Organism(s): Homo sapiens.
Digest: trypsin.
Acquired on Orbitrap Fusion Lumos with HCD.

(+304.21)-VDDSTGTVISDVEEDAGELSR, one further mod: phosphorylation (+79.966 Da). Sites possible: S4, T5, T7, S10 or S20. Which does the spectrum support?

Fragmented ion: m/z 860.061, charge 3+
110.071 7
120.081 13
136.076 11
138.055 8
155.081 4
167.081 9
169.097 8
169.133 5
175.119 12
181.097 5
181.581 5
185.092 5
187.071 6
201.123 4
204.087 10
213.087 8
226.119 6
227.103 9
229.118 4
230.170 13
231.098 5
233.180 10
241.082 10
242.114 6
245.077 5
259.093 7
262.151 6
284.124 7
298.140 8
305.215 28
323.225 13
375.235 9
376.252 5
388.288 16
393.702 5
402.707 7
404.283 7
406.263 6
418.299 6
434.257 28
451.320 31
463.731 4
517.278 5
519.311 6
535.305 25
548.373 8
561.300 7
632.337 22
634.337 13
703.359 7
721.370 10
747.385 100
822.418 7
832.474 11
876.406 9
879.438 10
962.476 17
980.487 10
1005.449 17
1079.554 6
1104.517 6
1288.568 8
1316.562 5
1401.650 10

With the modification at S10, the peptide reads (+304.21)-VDDSTGTVIS(+79.97)DVEEDAGELSR. The ion evidence from b7 at 980.487 and b8 at 1079.554 matches a modified S10 and not a modification on T7. b5 at 822.418, b6 at 879.438 and b7 at 980.487 will fit S10 but will not fit T5. Fits S10, not S4: b4 at 721.370, b6 at 879.438 and b7 at 980.487.

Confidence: 99%
Identified fragments:
m/z 175.12: y1
m/z 262.15: y2
m/z 375.24: y3
m/z 561.30: y5
m/z 632.34: y6
m/z 876.41: y8
m/z 1005.45: y9
m/z 1104.52: y10
m/z 404.28: b1
m/z 519.31: b2
m/z 634.34: b3
m/z 721.37: b4
m/z 822.42: b5
m/z 879.44: b6
m/z 980.49: b7
m/z 1079.55: b8
m/z 1288.57: y12-H3PO4
m/z 1401.65: y13-H3PO4
m/z 703.36: b4-H2O
m/z 962.48: b7-H2O
m/z 305.22: intact tag